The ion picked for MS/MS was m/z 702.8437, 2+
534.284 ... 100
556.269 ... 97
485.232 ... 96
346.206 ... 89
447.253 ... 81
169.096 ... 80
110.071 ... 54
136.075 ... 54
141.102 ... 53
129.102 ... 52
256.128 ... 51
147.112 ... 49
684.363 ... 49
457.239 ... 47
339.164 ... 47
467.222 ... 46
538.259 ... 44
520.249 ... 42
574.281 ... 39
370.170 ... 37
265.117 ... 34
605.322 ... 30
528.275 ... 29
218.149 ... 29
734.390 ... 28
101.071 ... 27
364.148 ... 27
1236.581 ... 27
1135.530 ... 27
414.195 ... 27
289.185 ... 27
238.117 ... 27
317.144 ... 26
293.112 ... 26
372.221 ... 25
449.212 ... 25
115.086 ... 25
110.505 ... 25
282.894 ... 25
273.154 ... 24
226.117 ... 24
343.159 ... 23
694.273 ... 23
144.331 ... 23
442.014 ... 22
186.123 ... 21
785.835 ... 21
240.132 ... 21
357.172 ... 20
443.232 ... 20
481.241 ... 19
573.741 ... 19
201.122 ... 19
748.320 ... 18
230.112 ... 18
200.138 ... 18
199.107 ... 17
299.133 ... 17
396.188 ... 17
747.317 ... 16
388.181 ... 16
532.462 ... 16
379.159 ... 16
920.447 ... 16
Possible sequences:
  APTSQESQLNAMK - probable
PTMs: none | Chemical formula: C57H97N17O22S | Calculated mass: 1403.6715 Da | Error: +1.0 ppm | Bond coverage: 5 of 12 | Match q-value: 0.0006 | Source protein: Integrator complex subunit 12 (INTS12, A0A671X0L2) | Organism: Sparus aurata | Precursor neutral mass: 1403.673 Da | Order not shown by the fragments: A1-P2, E6-M12
Fragment assignments: 485.232 is b5 | 169.096 is b2 | 141.102 is a2 | 129.102 is y1-H2O | 147.112 is y1 | 457.239 is a5 | 339.164 is b4-H2O | 467.222 is b5-H2O | 101.071 is Imm-Q | 1236.581 is y11 | 1135.530 is y10 | 414.195 is internal-PTSQ | 317.144 is internal-TSQ | 357.172 is b4 | 299.133 is internal-TSQ-H2O | 920.447 is y8

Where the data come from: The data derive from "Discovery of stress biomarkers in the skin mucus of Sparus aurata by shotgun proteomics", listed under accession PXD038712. The sample was prepared from Sparus aurata. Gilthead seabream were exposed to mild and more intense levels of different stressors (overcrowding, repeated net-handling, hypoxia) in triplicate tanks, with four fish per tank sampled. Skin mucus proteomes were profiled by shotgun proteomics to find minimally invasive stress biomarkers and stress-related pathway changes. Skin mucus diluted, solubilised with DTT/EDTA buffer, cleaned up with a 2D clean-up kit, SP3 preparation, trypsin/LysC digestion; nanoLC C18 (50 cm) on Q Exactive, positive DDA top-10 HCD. Sample details: material: skin mucus; treatment: hypoxia. Enzyme: trypsin. MS/MS acquired on Q Exactive.